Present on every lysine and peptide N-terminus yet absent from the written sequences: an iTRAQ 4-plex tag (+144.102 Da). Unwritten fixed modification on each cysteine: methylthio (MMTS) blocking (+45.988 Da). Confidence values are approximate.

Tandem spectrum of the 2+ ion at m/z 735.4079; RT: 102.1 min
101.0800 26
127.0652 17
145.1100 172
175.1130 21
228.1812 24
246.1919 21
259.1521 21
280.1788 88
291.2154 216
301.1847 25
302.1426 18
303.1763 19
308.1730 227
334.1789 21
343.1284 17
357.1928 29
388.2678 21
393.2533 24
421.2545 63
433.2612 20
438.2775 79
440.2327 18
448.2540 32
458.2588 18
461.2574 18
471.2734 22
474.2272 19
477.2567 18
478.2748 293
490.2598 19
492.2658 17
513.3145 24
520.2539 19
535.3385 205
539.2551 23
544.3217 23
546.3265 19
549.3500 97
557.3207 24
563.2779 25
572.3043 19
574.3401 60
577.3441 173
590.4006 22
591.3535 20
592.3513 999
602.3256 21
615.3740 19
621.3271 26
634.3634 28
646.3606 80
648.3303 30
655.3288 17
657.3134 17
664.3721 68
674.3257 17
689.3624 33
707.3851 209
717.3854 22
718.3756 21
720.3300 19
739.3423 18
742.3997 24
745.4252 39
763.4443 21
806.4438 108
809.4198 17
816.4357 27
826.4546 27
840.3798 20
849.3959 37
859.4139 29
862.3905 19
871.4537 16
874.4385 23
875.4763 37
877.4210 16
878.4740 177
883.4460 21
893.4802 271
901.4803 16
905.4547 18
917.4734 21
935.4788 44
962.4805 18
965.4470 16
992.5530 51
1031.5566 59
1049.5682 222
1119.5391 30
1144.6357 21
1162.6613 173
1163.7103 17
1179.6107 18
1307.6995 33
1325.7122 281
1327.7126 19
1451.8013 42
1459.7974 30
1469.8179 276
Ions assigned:
* 291.22 = y1
* 438.28 = y2
* 535.34 = y3
* 592.35 = y4
* 707.39 = y5
* 806.44 = y6
* 893.48 = y7
* 992.55 = y8
* 1049.57 = y9
* 1162.66 = y10
* 308.17 = b1
* 421.25 = b2
* 478.27 = b3
* 577.34 = b4
* 664.37 = b5
* 763.44 = b6
* 878.47 = b7
* 935.48 = b8
* 1179.61 = b10
* 574.34 = y4-H2O
* 689.36 = y5-H2O
* 875.48 = y7-H2O
* 1031.56 = y9-H2O
* 1144.64 = y10-H2O
* 646.36 = b5-H2O
* 745.43 = b6-H2O
* 917.47 = b8-H2O
* 280.18 = a1
* 393.25 = a2
* 549.35 = a4
* 1469.82 = p
* 145.11 = intact tag
Candidates, best first:
* YLGVSVDGPFK, 99%
Mods: only the fixed ones
Theoretical neutral mass: 1468.8170 Da
Neutral mass: 1468.801 Da
Residues the ladder does not order: none

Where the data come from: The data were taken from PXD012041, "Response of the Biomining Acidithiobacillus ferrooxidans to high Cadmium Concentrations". Material from Acidithiobacillus ferrooxidans ATCC 53993 was analysed. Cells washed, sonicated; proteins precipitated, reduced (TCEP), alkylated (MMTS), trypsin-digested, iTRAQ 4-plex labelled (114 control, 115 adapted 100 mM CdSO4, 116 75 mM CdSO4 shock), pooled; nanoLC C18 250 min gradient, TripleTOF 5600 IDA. Conditions of this sample: strain: ATCC 53993; material: cells; itraq mix: control (114), adapted to 100 mM CdSO4 (115), 60 min shock in 75 mM CdSO4 (116). Digest: trypsin. MS/MS acquired on TripleTOF 5600.